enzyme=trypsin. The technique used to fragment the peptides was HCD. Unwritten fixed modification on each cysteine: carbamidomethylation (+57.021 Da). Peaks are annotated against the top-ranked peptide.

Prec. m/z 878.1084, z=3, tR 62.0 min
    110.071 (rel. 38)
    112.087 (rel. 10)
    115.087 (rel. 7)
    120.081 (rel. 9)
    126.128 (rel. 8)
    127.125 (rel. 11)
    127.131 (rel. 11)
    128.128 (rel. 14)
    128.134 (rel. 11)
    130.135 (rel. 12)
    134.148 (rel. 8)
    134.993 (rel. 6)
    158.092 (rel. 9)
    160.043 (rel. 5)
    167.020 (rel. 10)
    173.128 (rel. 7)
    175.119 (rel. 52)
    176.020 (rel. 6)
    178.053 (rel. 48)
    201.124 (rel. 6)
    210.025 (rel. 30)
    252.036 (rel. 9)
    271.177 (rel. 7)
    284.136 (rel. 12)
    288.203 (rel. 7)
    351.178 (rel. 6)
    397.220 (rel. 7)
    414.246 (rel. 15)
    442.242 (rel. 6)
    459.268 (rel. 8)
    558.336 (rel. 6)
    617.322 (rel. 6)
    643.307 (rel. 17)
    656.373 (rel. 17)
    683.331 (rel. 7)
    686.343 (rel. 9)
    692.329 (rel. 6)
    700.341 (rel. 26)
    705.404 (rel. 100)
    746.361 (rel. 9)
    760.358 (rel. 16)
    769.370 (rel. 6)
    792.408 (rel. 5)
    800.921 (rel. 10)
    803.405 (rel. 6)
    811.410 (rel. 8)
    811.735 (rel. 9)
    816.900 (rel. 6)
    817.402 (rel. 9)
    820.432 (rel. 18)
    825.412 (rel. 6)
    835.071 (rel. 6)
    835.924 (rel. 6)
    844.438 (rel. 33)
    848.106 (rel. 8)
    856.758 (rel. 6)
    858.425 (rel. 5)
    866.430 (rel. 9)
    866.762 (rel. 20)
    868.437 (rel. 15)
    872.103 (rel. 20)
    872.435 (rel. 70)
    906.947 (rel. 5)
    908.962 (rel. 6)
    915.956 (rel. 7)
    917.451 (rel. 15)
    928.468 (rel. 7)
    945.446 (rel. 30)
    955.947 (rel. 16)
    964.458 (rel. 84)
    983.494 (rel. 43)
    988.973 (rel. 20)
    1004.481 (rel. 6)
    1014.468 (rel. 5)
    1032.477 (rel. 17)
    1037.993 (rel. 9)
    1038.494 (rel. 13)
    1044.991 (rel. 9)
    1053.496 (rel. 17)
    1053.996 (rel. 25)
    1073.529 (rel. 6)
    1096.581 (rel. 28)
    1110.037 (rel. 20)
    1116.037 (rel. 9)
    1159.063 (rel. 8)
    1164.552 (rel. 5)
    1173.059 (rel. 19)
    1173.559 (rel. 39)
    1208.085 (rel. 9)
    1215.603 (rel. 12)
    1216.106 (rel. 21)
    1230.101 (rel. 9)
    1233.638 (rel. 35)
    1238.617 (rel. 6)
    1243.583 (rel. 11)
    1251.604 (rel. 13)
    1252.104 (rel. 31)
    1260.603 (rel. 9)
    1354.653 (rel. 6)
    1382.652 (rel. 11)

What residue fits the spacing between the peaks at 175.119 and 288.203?
The residue matching the gap of 113.084 is leucine or isoleucine (L/I), residue mass 113.084.

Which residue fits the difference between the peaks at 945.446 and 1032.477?
The interval measures 87.031 and matches serine (S), residue mass 87.032.

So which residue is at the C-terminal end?
Arginine, i.e. R.

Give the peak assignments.
175.12 -> y1; 288.20 -> y2; 459.27 -> y4; 558.34 -> y5; 705.40 -> y6; 820.43 -> y7; 983.49 -> y8; 1096.58 -> y9; 1233.64 -> y10; 617.32 -> y10 2+; 800.92 -> y13 2+; 844.44 -> y14 2+; 908.96 -> y15 2+; 988.97 -> y16 2+; 1053.50 -> y17 2+; 1110.04 -> y18 2+; 201.12 -> b2; 414.25 -> b4; 656.37 -> b6; 945.45 -> b8; 1032.48 -> b9; 1243.58 -> b11; 700.34 -> b12 2+; 825.41 -> b14 2+; 906.95 -> b15 2+; 964.46 -> b16 2+; 1037.99 -> b17 2+; 1116.04 -> b19 2+; 1173.06 -> b20 2+; 158.09 -> y1-NH3; 271.18 -> y2-NH3; 442.24 -> y4-NH3; 803.41 -> y7-NH3; 792.41 -> y13-NH3 2+; 835.92 -> y14-NH3 2+; 1044.99 -> y17-NH3 2+; 1208.09 -> y20-NH3 2+; 1251.60 -> y21-NH3 2+; 397.22 -> b4-NH3; 1014.47 -> b9-H2O; 1382.65 -> b12-NH3; 760.36 -> b13-NH3 2+; 816.90 -> b14-NH3 2+; 955.95 -> b16-NH3 2+; 1164.55 -> b20-NH3 2+; 173.13 -> a2; 917.45 -> a8; 1004.48 -> a9; 872.10 -> prec-H2O 3+; 872.44 -> prec-NH3 3+; 110.07 -> immonium H; 112.09 -> immonium R-NH3; 120.08 -> immonium F; 817.40 -> b14-NH3 2+ 13C; 1038.49 -> b17 2+ 13C; 1054.00 -> y17 2+ 13C; 1173.56 -> b20 2+ 13C; 1252.10 -> y21-NH3 2+ 13C

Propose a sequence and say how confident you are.
ISGRIECESPNRHLYDFVGNIR
Probability: 99%

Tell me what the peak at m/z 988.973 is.
m/z 988.973 is y16 2+: the last 16 residues (CESPNRHLYDFVGNIR), charge 2+.

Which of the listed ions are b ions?
b2, b4, b6, b8, b9, b11, b12, b14, b15, b16, b17, b19 and b20.

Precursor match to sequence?
The deviation from the calculated m/z of 878.1065 is +2.2 ppm.

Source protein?
Phospholipid-transporting ATPase IA (Atp8a1, P70704, Mus musculus), residues 215 to 236.